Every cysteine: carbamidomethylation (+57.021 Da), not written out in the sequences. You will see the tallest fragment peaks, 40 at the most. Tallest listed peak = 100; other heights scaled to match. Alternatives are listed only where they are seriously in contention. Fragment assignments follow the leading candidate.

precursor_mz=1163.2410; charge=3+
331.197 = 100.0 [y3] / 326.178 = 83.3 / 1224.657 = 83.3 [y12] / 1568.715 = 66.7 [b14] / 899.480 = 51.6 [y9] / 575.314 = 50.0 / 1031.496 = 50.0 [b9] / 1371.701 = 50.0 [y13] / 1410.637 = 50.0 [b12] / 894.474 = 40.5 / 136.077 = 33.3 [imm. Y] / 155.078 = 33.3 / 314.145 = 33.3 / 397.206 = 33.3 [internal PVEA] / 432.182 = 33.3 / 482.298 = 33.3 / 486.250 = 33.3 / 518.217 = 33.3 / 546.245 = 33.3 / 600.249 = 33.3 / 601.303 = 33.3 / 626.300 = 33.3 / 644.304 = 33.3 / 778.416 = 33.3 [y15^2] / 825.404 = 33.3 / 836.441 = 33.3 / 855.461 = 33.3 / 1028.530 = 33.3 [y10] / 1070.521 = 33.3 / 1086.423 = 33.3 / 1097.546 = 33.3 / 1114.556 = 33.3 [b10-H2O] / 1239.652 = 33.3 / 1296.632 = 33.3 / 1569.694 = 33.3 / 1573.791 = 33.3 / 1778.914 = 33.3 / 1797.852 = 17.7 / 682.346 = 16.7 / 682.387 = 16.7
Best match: DKGPYEVELTYDGTPIPGSPFPVEAIAPTDPSK, probability 90%
Formula: C159H239N35O53
Precursor mass error: -2.0 ppm
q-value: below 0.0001
Neutral mass: 3486.701 Da

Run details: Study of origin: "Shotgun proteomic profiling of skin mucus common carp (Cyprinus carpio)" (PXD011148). Species of origin: Cyprinus carpio. Proteins were subjected to digestion with trypsin. These spectra were measured on TripleTOF 5600.